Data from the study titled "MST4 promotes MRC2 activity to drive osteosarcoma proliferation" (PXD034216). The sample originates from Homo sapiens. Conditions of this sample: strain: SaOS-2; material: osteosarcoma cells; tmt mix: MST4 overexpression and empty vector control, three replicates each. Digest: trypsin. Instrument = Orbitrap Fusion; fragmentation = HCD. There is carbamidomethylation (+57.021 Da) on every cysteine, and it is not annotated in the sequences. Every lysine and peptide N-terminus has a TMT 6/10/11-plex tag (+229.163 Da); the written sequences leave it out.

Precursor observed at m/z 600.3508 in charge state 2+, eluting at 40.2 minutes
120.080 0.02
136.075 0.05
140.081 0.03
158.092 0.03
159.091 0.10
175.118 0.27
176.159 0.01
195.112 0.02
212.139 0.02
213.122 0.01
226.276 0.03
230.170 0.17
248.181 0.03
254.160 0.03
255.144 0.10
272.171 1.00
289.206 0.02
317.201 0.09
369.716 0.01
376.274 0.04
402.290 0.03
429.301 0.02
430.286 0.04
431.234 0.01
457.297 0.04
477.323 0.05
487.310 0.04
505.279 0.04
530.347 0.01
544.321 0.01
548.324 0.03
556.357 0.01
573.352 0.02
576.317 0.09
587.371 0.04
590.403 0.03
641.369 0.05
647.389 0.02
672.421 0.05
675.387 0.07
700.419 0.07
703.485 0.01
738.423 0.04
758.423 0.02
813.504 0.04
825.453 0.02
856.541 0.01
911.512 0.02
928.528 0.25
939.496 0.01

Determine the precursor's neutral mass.
Mass (neutral) 1198.687 Da, computed as (m/z − 1.00728) × 2.

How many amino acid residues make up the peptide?
Residue count: 9.

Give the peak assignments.
175.118  y(1)
272.171  y(2)
317.201  b(1)
430.286  b(2)
487.310  b(3)
700.419  b(5)
813.504  b(6)
928.528  b(7)
158.092  y(1)-NH3
254.160  y(2)-H2O
255.144  y(2)-NH3
289.206  a(1)
402.290  a(2)
672.421  a(5)
230.170  whole tag

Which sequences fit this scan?
SLGNVLDPR
Posterior probability: 0.99

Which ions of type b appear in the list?
b1, b2, b3, b5, b6 and b7.

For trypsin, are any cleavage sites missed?
There are none.